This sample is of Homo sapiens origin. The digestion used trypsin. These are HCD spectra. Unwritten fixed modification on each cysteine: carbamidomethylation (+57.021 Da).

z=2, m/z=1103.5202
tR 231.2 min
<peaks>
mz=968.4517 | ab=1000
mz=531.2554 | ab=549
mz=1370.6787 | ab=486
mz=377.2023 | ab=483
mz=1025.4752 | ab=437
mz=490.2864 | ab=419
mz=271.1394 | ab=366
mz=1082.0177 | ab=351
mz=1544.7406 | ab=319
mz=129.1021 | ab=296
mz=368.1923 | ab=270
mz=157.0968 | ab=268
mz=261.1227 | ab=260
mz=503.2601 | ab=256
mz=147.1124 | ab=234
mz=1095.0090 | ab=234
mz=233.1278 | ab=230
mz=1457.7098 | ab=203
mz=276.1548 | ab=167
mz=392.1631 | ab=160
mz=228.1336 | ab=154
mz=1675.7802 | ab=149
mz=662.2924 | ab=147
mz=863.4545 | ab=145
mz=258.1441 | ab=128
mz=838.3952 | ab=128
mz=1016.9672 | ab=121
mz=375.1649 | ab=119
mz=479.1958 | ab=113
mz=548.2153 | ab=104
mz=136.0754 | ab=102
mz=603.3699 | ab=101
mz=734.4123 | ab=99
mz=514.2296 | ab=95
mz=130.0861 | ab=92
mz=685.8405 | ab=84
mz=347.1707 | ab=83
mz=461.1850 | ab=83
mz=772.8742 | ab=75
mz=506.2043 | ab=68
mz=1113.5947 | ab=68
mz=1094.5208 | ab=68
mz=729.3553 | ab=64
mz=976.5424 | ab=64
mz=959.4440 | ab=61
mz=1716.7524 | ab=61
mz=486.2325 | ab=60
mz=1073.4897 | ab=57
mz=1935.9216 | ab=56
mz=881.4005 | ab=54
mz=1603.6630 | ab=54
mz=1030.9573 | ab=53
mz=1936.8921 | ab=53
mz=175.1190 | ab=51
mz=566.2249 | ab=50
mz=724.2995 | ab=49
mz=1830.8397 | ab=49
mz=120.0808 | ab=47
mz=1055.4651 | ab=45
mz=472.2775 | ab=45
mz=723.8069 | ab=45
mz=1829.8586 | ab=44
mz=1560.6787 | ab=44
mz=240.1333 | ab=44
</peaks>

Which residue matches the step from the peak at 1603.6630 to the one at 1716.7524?
The distance between the peaks is 113.0894, which fits the residue mass of leucine or isoleucine (L/I), 113.0841.

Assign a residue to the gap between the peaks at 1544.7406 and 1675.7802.
It works out to 131.0396, which fits methionine (M) (residue mass 131.0405).

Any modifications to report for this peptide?
Reportable modification: yes; carbamylation on the N-terminus.

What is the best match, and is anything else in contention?
1) [Carbamyl]-INPYMSSPCHIEMILTEK: near certain, 99%

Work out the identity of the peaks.
| m/z | ion |
|---|---|
| 129.1021 | a1 |
| 130.0861 | y1-NH3 |
| 136.0754 | Y immonium |
| 147.1124 | y1 |
| 157.0968 | b1 |
| 233.1278 | PY-CO internal |
| 258.1441 | y2-H2O |
| 261.1227 | PY internal |
| 271.1394 | b2 |
| 276.1548 | y2 |
| 368.1923 | b3 |
| 375.1649 | NPY internal |
| 377.2023 | y3 |
| 392.1631 | PYM internal |
| 472.2775 | y4-H2O |
| 479.1958 | PYMS internal |
| 490.2864 | y4 |
| 503.2601 | a4 |
| 506.2043 | NPYM internal |
| 514.2296 | b4-NH3 |
| 531.2554 | b4 |
| 566.2249 | PYMSS internal |
| 603.3699 | y5 |
| 662.2924 | b5 |
| 685.8405 | y11++ |
| 729.3553 | y12++ |
| 734.4123 | y6 |
| 772.8742 | y13++ |
| 838.3952 | y14++ |
| 863.4545 | y7 |
| 959.4440 | y16-H2O++ |
| 968.4517 | y16++ |
| 976.5424 | y8 |
| 1016.9672 | y17-NH3++ |
| 1025.4752 | y17++ |
| 1094.5208 | p-H2O++ |
| 1095.0090 | p-NH3++ |
| 1113.5947 | y9 |
| 1370.6787 | y11 |
| 1457.7098 | y12 |
| 1544.7406 | y13 |
| 1603.6630 | b13 |
| 1675.7802 | y14 |
| 1716.7524 | b14 |

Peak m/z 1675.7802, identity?
The m/z 1675.7802 peak is y14, meaning the last 14 residues (MSSPCHIEMILTEK), charge 1+.

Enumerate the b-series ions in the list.
b1, b2, b3, b4, b5, b13 and b14.